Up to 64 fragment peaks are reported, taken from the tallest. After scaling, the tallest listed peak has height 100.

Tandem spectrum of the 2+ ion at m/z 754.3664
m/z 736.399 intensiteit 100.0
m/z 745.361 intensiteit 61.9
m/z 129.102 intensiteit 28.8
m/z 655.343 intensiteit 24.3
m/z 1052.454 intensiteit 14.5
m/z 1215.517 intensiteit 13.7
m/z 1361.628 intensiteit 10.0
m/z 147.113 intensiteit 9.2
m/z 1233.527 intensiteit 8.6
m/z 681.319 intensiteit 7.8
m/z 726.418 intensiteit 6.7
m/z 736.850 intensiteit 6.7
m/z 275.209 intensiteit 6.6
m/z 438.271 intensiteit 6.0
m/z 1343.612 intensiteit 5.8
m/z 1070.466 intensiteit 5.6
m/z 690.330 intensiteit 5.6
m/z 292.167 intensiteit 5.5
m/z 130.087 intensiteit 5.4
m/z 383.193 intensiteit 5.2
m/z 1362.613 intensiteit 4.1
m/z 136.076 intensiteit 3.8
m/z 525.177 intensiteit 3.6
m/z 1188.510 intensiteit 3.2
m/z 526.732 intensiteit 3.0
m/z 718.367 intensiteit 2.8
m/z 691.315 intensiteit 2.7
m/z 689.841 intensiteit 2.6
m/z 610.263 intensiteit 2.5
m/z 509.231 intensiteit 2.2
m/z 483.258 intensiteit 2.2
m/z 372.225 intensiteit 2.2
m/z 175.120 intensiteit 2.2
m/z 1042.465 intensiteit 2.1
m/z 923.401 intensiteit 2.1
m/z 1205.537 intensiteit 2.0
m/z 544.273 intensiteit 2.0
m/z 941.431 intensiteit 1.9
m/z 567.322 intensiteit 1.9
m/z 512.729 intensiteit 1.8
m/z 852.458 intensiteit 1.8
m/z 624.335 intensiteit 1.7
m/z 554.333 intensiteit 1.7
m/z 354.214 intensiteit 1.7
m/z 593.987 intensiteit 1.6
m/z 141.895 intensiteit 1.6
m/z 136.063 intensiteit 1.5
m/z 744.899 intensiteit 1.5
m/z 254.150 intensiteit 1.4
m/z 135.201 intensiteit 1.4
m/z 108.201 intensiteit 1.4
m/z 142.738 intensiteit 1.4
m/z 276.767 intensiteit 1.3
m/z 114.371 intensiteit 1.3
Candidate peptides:
1) EM(ox)HEIREEYKK (confidence 99%)
Modified residues: oxidation on M2; Elemental formula: C64H102N18O22S; Theoretical neutral mass: 1506.7137 Da; Share of listed intensity explained: 52%; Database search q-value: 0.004; From protein: Ornithine cyclodeaminase (MMP1218, Q6LXX7); Protein positions: 192-202; Organism: Methanococcus maripaludis; Residues the ladder does not order: M2-I5, R6-E7
Peak identities:
y1-H2O: 129.102
y1-NH3: 130.087
Y immonium: 136.076
y1: 147.113
y2: 275.209
int YK: 292.167
y3: 438.271
b4-H2O: 525.177
b8-H2O^2: 526.732
y4: 567.322
b10^2: 681.319
y10^2: 689.841
prec-H2O^2: 745.361
y6: 852.458
b7-H2O: 923.401
b7: 941.431
a8: 1042.465
b8-H2O: 1052.454
b8: 1070.466
a9: 1205.537
b9-H2O: 1215.517
b9: 1233.527
b10-H2O: 1343.612
b10: 1361.628

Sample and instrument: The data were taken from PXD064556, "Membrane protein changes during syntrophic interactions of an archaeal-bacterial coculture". Species listed for the study: Nitratidesulfovibrio vulgaris str. Hildenborough and Methanococcus maripaludis S2. Conditions of this sample: treatment: monoculture; material: whole cells; medium: CCMA medium, anaerobic, 37 °C; time: stationary phase. The digesting enzyme was trypsin. Instrument: Orbitrap Exploris 480 (fragmentation by HCD).